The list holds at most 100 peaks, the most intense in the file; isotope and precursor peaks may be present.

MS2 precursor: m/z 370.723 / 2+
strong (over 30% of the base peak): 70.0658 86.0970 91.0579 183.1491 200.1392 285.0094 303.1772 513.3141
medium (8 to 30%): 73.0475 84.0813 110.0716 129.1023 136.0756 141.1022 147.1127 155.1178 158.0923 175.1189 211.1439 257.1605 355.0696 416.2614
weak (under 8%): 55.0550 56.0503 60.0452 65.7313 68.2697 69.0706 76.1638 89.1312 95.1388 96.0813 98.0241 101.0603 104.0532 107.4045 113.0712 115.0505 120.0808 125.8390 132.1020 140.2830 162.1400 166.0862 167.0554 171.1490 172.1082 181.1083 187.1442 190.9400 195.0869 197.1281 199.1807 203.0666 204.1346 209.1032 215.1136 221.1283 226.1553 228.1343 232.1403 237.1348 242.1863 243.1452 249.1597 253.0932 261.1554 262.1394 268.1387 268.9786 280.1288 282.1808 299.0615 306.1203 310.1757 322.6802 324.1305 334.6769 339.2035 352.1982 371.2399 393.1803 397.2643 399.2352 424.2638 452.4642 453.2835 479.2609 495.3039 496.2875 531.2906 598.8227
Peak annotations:
mz,ion
70.0658,imm. P
86.0970,imm. L/I
158.0923,y1-NH3
175.1189,y1
183.1491,int IP-CO
200.1392,a2
211.1439,int IP
215.1136,y2-NH3
228.1343,b2
232.1403,y2
257.1605,y5^2+
282.1808,int PIA
303.1772,y3
339.2035,int PIAG
399.2352,y4-NH3
416.2614,y4
496.2875,y5-NH3
513.3141,y5
Peptide call: NIPIAGR (secure, 99%)
Chemical formula: C32H57N11O9
Monoisotopic mass: 739.4341 Da
Intensity explained: 58%
Bonds covered: 5 of 6
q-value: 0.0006
Taxon: Saccharomyces cerevisiae

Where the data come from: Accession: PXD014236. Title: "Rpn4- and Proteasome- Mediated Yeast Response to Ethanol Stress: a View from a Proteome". The specimen is from Saccharomyces cerevisiae. Recorded for this sample: medium: YPD. Cleavage enzyme: trypsin. Spectrometer: Q Exactive HF.